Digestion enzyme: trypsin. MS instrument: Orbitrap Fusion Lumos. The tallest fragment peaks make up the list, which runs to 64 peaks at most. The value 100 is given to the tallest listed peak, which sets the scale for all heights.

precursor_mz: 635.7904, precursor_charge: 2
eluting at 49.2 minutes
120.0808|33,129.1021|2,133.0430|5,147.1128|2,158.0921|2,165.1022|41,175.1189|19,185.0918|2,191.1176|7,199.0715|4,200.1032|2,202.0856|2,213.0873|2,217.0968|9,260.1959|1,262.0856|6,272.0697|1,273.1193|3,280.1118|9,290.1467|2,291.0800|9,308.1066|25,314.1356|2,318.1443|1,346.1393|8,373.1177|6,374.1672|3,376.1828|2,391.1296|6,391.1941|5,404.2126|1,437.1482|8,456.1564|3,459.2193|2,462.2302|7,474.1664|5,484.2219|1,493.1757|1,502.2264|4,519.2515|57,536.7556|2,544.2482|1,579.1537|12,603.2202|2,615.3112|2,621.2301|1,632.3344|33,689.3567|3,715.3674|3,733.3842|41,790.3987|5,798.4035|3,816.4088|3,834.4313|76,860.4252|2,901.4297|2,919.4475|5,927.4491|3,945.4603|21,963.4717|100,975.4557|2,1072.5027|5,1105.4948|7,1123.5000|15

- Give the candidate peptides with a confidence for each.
  #1 FC(+57.02)ETTIGATDR: 99%

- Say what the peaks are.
  120.0808 [F immonium] | 133.0430 [C(cam) immonium] | 158.0921 [y1-NH3] | 175.1189 [y1] | 273.1193 [y2-NH3] | 280.1118 [a2] | 290.1467 [y2] | 308.1066 [b2] | 373.1177 [internal C(+57.02)ET-H2O] | 374.1672 [y3-NH3] | 391.1296 [internal C(+57.02)ET] | 391.1941 [y3] | 437.1482 [b3] | 462.2302 [y4] | 502.2264 [y5-NH3] | 519.2515 [y5] | 615.3112 [y6-NH3] | 621.2301 [b5-H2O] | 632.3344 [y6] | 715.3674 [y7-H2O] | 733.3842 [y7] | 834.4313 [y8] | 945.4603 [y9-H2O] | 963.4717 [y9] | 1105.4948 [y10-H2O] | 1123.5000 [y10]